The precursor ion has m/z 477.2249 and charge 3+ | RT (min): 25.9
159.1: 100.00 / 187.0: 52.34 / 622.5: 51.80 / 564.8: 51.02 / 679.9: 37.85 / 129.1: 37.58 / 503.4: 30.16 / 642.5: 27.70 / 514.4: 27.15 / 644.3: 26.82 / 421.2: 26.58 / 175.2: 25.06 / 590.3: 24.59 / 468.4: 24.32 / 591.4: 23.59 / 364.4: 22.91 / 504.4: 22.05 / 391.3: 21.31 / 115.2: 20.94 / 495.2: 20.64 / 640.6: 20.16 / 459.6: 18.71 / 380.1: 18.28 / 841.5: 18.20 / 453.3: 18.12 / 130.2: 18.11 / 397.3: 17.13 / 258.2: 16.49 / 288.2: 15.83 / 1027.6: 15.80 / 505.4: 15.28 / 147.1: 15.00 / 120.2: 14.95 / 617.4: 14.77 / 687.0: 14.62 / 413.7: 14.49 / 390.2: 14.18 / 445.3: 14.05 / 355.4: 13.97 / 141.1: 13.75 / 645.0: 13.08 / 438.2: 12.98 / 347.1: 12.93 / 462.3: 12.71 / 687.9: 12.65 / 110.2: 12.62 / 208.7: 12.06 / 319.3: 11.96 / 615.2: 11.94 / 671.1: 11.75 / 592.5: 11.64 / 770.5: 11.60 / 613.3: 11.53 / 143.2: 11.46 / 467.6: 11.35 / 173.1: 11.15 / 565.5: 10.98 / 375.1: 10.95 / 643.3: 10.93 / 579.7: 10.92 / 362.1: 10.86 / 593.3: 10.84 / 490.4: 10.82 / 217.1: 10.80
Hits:
#1 DADTGEAKFGYQK - firm
Modified residues: none; Chemical formula: C62H92N16O23; Theoretical neutral mass: 1428.6521 Da; Precursor error: +0.5 ppm; Share of listed intensity explained: 40%; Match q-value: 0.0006; Neutral mass: 1428.653 Da; Order not fixed by the main ion series: D1-A2, G5-E6, K8-F9, Y11-Q12
Fragment annotation:
159.1: 100.00 a2 / 187.0: 52.34 b2 / 622.5: 51.80 y11++ / 564.8: 51.02 y10++ / 679.9: 37.85 none / 129.1: 37.58 y1-H2O / 503.4: 30.16 none / 642.5: 27.70 y5 or b12++ / 514.4: 27.15 y9++ / 644.3: 26.82 none / 421.2: 26.58 y7++ or y3-NH3 / 175.2: 25.06 none / 590.3: 24.59 none / 468.4: 24.32 b9++ / 591.4: 23.59 none / 364.4: 22.91 none / 504.4: 22.05 none / 391.3: 21.31 none / 115.2: 20.94 none / 495.2: 20.64 y4 / 640.6: 20.16 none / 459.6: 18.71 none / 380.1: 18.28 none / 841.5: 18.20 y7 / 453.3: 18.12 none / 130.2: 18.11 none / 397.3: 17.13 none / 258.2: 16.49 none / 288.2: 15.83 none / 1027.6: 15.80 y9 / 505.4: 15.28 none / 147.1: 15.00 y1 / 120.2: 14.95 imm. F / 617.4: 14.77 none / 687.0: 14.62 none / 413.7: 14.49 none / 390.2: 14.18 none / 445.3: 14.05 none / 355.4: 13.97 none / 141.1: 13.75 none / 645.0: 13.08 none / 438.2: 12.98 y3 / 347.1: 12.93 none / 462.3: 12.71 none / 687.9: 12.65 none / 110.2: 12.62 none / 208.7: 12.06 none / 319.3: 11.96 none / 615.2: 11.94 none / 671.1: 11.75 none / 592.5: 11.64 none / 770.5: 11.60 y6 / 613.3: 11.53 none / 143.2: 11.46 none / 467.6: 11.35 none / 173.1: 11.15 none / 565.5: 10.98 none / 375.1: 10.95 none / 643.3: 10.93 none / 579.7: 10.92 none / 362.1: 10.86 none / 593.3: 10.84 none / 490.4: 10.82 none / 217.1: 10.80 none

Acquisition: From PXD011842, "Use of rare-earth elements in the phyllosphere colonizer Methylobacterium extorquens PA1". The sample originates from Methylorubrum extorquens PA1. Sample conditions: strain: PA1; material: bacterial cells. Protease for the digest: trypsin. The instrument was Orbitrap Fusion, and the fragmentation method was HCD. The fragment scans are low resolution (about ±0.5 m/z).